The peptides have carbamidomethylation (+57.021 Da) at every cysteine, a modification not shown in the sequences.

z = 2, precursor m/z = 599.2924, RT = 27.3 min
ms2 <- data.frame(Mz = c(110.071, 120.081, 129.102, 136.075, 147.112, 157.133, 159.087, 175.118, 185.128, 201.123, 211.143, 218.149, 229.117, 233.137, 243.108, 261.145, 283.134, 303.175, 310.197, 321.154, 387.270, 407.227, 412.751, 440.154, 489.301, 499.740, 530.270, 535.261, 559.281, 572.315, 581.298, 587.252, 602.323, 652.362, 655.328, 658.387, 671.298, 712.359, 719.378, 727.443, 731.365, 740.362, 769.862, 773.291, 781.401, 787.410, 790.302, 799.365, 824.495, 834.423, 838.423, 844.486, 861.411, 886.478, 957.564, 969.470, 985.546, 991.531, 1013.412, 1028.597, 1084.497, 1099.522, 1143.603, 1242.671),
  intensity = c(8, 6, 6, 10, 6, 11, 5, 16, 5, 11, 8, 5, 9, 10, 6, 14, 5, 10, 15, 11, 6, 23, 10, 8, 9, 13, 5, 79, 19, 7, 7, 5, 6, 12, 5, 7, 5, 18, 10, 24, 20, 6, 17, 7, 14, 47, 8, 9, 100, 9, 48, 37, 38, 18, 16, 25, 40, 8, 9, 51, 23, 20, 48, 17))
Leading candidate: LDMGEYSALAK
Match probability: 0.99
Modified residues: none
Formula: C52H84N12O18S
Bonds covered: 8 of 10
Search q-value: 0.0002
Protein: Thioredoxin domain-containing protein (PPAR00522_LOCUS13726, A0A7S0YJ00)
Position in protein: 197-207
Residues the ladder does not order: S7-L9
Peak identities:
129.102	y1-H2O
136.075	imm Y
147.112	y1
201.123	a2
218.149	y2
229.117	b2
489.301	y5
652.362	y6
781.401	y7
838.423	y8
969.470	y9
1084.497	y10

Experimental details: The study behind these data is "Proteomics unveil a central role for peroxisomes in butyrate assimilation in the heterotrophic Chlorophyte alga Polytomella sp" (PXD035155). Sample from Polytomella sp. SAG 198.80. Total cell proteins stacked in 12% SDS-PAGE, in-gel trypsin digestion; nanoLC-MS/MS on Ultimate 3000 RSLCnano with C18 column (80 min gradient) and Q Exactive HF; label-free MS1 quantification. Conditions of this sample: strain: SAG 198.80; material: cells; medium: HBP medium with butyrate (1 gC/L); time: exponential growth phase. Protease for the digest: trypsin. MS/MS acquired on Q Exactive HF.